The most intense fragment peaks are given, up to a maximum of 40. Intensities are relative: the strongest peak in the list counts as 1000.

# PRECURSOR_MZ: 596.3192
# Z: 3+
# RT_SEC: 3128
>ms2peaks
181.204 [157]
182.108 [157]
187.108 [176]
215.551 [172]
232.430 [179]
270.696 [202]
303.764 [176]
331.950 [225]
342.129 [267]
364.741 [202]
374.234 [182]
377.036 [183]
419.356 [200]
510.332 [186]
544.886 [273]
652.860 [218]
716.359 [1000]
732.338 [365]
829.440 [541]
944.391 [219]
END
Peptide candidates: {"WADIVM[+15.9949]ILLPDQTQK": "weak"}
Precursor neutral mass: 1785.936 Da
Annotation:
  716.36 y6
  732.34 b6
  829.44 y7

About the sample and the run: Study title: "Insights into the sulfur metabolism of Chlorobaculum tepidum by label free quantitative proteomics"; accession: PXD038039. Material from Chlorobaculum tepidum TLS was analysed. Digestion was done with trypsin. Fragmented by HCD.